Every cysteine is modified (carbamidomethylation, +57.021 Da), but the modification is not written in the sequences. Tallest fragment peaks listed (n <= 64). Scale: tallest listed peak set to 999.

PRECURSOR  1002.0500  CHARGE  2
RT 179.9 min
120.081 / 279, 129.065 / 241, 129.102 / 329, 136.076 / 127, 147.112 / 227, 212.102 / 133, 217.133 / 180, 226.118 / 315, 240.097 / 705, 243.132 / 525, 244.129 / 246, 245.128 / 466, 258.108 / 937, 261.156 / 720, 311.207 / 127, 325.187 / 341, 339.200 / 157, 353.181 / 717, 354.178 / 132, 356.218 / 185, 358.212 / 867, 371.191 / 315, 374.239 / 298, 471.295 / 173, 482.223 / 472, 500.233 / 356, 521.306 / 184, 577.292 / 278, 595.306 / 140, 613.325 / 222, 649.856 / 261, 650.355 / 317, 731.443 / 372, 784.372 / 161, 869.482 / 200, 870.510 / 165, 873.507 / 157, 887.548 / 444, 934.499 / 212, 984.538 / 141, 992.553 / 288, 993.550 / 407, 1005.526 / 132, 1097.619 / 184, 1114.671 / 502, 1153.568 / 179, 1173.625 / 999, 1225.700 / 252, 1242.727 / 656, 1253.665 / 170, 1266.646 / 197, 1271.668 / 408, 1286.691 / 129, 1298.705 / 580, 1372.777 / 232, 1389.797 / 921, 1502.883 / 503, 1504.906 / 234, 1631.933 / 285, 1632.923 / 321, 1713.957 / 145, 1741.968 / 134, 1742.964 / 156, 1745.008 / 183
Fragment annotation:
immonium F 120.081
y1-H2O 129.102
y1 147.112
b2-H2O 240.097
internal LE 243.132
y2-NH3 244.129
b2 258.108
y2 261.156
b3-H2O 353.181
internal LEL 356.218
internal PLF 358.212
b3 371.191
y3 374.239
internal PLFI 471.295
b4-H2O 482.223
b4 500.233
y4 521.306
b5-H2O 595.306
b5 613.325
y6 731.443
y7-NH3 870.510
y7 887.548
precursor-H2O^2+ 992.553
y9 1114.671
y10-NH3 1225.700
y10 1242.727
b10-H2O 1253.665
b10 1271.668
y11-NH3 1372.777
y11 1389.797
y12 1502.883
y13 1631.933
y13 isotope 1632.923
a14 1713.957
b14 1741.968
b14 isotope 1742.964
y14 1745.008
Putative peptide: EQLELFQNIRPLFINK via the M+1 peak
Conf.: 90%
Modifications: none; Calculated mass: 2001.1047 Da; Explained intensity: 67%; From protein: GTP-binding protein 4 (GTPBP4, Q9BZE4); Location: 267-282; Residues whose order the peaks leave open: E1-Q2, N8-I9, P11-L12

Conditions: The material is from Homo sapiens. Sample conditions: run type: fraction series; strain: HEK293; material: cells; dose: 250 µg peptide; fraction: 05. Cleaved with trypsin. Fragmentation was carried out by HCD.